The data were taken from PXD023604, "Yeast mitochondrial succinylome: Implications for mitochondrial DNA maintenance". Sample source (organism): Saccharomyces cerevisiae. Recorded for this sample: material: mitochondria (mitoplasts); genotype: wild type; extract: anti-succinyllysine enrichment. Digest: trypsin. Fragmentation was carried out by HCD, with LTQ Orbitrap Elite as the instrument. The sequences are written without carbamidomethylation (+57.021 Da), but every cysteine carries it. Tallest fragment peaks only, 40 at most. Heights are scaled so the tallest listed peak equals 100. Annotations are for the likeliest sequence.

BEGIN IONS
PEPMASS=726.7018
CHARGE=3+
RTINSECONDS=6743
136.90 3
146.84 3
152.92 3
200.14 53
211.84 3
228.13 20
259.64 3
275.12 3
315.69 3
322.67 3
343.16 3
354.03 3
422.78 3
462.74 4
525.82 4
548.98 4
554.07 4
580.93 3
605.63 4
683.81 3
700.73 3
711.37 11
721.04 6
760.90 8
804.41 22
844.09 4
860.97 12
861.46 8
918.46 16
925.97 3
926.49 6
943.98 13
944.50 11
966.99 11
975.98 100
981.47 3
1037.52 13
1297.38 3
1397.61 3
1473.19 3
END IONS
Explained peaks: 711.37: y(11)^2 | 760.90: y(12)^2 | 804.41: y(13)^2 | 860.97: y(14)^2 | 918.46: y(15)^2 | 975.98: y(16)^2 | 228.13: b(2) | 343.16: b(3) | 966.99: y(16)-H2O^2 | 200.14: a(2)
Top candidate: NIDDLSVLM(ox)DHVKQIGHK(succ) (moderate, 80%) / NIDDLSVLM(ox)DHVK(succ)QIGHK (very weak, 10%)
Same sequence; the site is what is uncertain.